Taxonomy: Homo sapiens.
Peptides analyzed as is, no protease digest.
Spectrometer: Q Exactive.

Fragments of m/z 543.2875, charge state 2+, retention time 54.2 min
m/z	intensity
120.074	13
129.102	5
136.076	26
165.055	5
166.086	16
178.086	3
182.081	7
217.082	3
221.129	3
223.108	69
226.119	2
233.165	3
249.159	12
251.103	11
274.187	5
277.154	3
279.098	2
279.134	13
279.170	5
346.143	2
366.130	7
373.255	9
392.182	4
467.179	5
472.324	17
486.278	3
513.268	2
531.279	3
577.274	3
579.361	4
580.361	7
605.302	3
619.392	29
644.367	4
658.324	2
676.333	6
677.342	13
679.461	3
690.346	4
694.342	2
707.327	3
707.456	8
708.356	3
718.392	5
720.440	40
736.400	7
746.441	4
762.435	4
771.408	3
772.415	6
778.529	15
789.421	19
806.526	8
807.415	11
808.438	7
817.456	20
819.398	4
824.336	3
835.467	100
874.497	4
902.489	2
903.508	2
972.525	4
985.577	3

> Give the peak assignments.
y2 274.19 | y3 373.26 | y4 472.32 | y5 619.39 | y6 720.44 | y7 835.47 | b2 251.10 | b3 366.13 | b4 467.18 | y7-H2O 817.46 | a2 223.11 | int(DT) 217.08 | int(YD) 279.10 | immonium Y 136.08

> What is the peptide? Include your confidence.
SYDTFVVRV [very high]

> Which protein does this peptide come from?
Multiple epidermal growth factor-like domains protein 8 (MEGF8, Q7Z7M0), residues 2507 to 2515.

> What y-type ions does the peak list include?
y2, y3, y4, y5, y6 and y7.

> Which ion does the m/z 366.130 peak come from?
For m/z 366.130, the assignment is b3: the first 3 residues (SYD), charge 1+.

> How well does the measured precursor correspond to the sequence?
Theoretical m/z = 543.2849, thus error = +4.7 ppm.